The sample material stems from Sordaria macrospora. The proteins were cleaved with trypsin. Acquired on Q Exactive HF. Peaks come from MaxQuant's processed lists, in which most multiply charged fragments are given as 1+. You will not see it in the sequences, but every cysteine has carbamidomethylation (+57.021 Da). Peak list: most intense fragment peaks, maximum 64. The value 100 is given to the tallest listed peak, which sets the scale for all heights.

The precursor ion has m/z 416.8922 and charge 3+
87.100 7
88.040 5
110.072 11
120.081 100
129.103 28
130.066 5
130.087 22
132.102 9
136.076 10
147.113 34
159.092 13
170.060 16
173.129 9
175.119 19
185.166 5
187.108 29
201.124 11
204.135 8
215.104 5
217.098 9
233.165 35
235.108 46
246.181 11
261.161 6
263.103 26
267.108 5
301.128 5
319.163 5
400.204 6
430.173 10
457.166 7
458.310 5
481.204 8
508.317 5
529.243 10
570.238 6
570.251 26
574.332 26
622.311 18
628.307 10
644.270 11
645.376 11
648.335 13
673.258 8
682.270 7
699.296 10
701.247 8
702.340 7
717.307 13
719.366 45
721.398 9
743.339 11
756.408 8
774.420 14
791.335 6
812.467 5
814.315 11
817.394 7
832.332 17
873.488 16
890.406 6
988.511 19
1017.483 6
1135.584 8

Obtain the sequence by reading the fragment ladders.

The 3+ precursor at m/z 416.8922 corresponds to a neutral mass of 1247.655 Da.

For the y series, read from the C-terminus and start from water plus a proton (19.018):
y1 147.113: +128.095 = K
y2 246.181: +99.068 = V
y4 508.317: +262.136 = a gap, perhaps V + Y
y5 645.376: +137.059 = H
y6 774.420: +129.044 = E
y7 873.488: +99.068 = V
y8 988.511: +115.023 = D
y9 1135.584: +147.073 = F
From the last y ion to the whole peptide (MH+): 113.08 = L/I

That gives LFDVEH<gap 262.136>VK; these steps do not settle the rest. I and L are not distinguished.

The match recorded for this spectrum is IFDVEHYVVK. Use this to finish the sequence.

262.136: YV, 262.132 by calculation
Peptide mass: 1247.655 Da (calculated).

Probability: 99%
Assignments: y1 at 147.113, y2 at 246.181, y3^2+ at 173.129, y4 at 508.317, y5 at 645.376, y6 at 774.420, y7 at 873.488, y8 at 988.511, y9 at 1135.584, b2 at 261.161, y1-H2O at 129.103, y1-NH3 at 130.087, y6-H2O at 756.408, a2 at 233.165, internal EHY at 430.173, internal DVEH at 481.204, internal VEHY at 529.243, imm D at 88.040, imm H at 110.072, imm F at 120.081, imm Y at 136.076